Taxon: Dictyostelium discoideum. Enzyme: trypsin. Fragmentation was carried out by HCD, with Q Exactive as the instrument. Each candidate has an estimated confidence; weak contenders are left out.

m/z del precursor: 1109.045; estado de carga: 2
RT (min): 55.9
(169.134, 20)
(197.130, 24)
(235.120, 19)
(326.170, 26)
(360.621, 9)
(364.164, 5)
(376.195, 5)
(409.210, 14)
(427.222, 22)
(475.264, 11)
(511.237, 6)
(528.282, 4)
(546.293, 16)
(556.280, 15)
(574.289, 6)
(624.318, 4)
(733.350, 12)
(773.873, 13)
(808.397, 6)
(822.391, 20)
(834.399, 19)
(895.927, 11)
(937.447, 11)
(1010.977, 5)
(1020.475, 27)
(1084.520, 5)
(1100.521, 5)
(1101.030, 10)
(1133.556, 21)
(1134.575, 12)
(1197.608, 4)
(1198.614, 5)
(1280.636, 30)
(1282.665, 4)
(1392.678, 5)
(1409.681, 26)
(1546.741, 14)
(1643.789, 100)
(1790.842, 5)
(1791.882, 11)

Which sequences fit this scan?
{"PVETFPHEFLWTEEVNSR": 0.99}

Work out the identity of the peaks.
169.134 (a2) | 197.130 (b2) | 235.120 (internal-PH) | 326.170 (b3) | 364.164 (internal-PHE) | 376.195 (y3) | 409.210 (b4-H2O) | 427.222 (b4) | 475.264 (y4) | 546.293 (a5) | 556.280 (b5-H2O) | 574.289 (b5) | 624.318 (internal-PHEFL) | 733.350 (y6) | 773.873 (y12 2+) | 808.397 (b7) | 822.391 (y13 2+) | 834.399 (y7) | 895.927 (y14 2+) | 937.447 (b8) | 1010.977 (y16 2+) | 1020.475 (y8) | 1084.520 (b9) | 1100.521 (p-NH3 2+) | 1101.030 (p-NH3 2+ isotope) | 1133.556 (y9) | 1197.608 (b10) | 1198.614 (b10 isotope) | 1280.636 (y10) | 1409.681 (y11) | 1546.741 (y12) | 1643.789 (y13) | 1790.842 (y14)

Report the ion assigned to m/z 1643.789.
m/z 1643.789 is due to y13, that is, the last 13 residues (PHEFLWTEEVNSR), charge 1+.

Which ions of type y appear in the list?
y3, y4, y6, y7, y8, y9, y10, y11, y12, y13, y14 and y16.

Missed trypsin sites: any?
Missed sites: 0.

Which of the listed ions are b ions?
b2, b3, b4, b5, b7, b8, b9 and b10.